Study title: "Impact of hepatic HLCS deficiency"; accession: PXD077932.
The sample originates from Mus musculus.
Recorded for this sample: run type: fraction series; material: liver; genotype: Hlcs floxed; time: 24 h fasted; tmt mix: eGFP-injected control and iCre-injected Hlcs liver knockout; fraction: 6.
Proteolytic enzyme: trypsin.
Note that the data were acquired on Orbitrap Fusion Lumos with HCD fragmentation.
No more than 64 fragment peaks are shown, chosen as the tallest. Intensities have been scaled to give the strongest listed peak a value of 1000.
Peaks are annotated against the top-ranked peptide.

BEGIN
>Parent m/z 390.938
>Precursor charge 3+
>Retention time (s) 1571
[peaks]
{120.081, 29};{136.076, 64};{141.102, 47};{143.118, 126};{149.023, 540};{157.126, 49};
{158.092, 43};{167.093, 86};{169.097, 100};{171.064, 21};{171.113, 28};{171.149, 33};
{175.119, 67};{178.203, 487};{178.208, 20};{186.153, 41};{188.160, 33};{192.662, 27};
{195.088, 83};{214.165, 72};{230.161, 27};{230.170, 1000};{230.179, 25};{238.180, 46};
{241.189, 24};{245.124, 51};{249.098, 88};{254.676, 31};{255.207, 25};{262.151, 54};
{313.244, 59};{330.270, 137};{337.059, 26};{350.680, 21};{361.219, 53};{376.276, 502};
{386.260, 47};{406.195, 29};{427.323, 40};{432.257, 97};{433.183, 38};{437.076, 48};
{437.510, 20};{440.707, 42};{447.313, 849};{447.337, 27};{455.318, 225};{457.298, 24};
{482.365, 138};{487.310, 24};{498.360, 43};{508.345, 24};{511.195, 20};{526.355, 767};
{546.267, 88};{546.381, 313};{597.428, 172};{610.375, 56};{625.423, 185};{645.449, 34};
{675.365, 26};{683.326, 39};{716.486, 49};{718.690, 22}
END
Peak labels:
- y1, 376.276
- y2, 447.313
- y3, 546.381
- y4, 645.449
- y5, 716.486
- b2, 455.318
- b3, 526.355
- b4, 625.423
- b3-H2O, 508.345
- b3-H2O++, 254.676
- a1, 330.270
- a2, 427.323
- a3, 498.360
- a4, 597.428
- PA-CO internal, 141.102
- AV-CO internal, 143.118
- PA internal, 169.097
- AV internal, 171.113
- tag ion, 230.170
Match: K(+229.16)PAVVAK(+229.16)
Reliability: probable
Close rivals: n/a
PTMs: a TMT 6/10/11-plex tag on K1 and a TMT 6/10/11-plex tag on K7; Calculated monoisotopic mass: 1169.7902 Da; Explained intensity: 61%; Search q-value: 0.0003; Observed mass: 1169.792 Da; Residues the ladder does not order: K1-P2